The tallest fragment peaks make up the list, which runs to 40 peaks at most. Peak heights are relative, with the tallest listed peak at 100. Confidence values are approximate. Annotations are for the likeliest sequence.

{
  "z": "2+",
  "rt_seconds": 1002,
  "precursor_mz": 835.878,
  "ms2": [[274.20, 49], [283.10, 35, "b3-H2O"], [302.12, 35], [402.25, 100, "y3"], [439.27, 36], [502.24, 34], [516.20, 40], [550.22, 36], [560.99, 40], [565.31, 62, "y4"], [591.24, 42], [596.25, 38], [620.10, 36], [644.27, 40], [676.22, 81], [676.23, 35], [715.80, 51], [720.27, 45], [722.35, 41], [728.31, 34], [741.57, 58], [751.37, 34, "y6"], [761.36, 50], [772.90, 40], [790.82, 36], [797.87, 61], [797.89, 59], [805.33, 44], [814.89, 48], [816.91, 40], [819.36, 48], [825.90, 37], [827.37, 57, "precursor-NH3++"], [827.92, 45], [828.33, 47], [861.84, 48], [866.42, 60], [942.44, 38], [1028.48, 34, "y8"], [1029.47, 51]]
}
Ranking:
1) NGEIDNYNDAYQVR | strong
Intensity explained: 17%; Backbone bonds with an ion: 4 of 13; Neutral mass: 1669.741 Da; Order not shown by the fragments: N1-N6, Y7-N8, D9-A10, Q12-R14

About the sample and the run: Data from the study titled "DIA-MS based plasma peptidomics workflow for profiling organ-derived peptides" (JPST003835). The specimen is from Mus musculus. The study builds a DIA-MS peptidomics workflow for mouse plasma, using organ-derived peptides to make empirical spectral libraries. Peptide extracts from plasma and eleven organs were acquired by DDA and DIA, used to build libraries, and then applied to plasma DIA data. The sample: material: pancreas; extract: endogenous peptide extract. Take into account that no protease digestion was applied to these peptides. Which instrument? timsTOF HT.